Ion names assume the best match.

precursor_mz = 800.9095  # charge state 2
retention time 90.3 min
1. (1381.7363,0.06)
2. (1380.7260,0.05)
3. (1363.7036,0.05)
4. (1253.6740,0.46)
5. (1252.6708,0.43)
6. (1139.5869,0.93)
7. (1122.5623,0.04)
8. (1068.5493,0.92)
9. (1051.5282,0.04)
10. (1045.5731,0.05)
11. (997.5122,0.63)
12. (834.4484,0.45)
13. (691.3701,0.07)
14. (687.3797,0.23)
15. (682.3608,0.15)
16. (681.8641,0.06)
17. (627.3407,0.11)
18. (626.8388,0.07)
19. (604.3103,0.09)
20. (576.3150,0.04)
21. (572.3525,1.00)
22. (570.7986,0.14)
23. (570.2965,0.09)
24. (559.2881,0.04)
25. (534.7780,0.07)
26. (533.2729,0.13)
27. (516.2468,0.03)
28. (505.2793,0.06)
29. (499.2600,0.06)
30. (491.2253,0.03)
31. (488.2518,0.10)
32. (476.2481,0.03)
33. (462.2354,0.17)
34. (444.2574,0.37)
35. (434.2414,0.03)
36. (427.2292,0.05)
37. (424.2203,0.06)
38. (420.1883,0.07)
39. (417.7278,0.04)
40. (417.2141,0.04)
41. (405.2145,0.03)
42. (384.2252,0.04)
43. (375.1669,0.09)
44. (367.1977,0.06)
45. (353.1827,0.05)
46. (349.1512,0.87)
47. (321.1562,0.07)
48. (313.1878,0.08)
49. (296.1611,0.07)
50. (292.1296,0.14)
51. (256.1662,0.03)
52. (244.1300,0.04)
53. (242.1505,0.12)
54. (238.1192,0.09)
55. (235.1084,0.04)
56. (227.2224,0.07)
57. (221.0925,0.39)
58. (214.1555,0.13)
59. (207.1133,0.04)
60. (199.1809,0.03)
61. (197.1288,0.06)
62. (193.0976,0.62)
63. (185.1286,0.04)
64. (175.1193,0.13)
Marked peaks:
mz,ion
175.1193,y1
444.2574,y4
572.3525,y5
687.3797,y6
834.4484,y7
417.7278,y7++
997.5122,y8
499.2600,y8++
1068.5493,y9
534.7780,y9++
1139.5869,y10
570.2965,y10++
1252.6708,y11
626.8388,y11++
1380.7260,y12
221.0925,b2
349.1512,b3
462.2354,b4
533.2729,b5
604.3103,b6
427.2292,y4-NH3
1051.5282,y9-NH3
1122.5623,y10-NH3
1363.7036,y12-NH3
681.8641,y12-H2O++
682.3608,y12-NH3++
516.2468,b5-NH3
193.0976,a2
321.1562,a3
434.2414,a4
505.2793,a5
576.3150,a6
185.1286,int. LA
207.1133,int. AY-CO
214.1555,int. QL-CO
235.1084,int. AY
242.1505,int. QL
244.1300,int. DK
256.1662,int. LAA
292.1296,int. YQ
313.1878,int. QLA
384.2252,int. QLAA
405.2145,int. YQL
476.2481,int. YQLA
488.2518,int. FDKP
627.3407,y11++ iso1
1253.6740,y11 iso1
1381.7363,y12 iso1
Ranking: {"GYQLAAYFDKPTAR": "99%"}
PTMs: none
Calculated mass: 1599.8045 Da
Cleavages seen: 10 of 13
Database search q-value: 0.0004
Neutral mass: 1599.804 Da

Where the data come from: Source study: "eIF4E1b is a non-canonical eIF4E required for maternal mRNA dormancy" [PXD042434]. Organism of origin: Danio rerio. The proteins underwent trypsin digestion. Acquired with HCD fragmentation.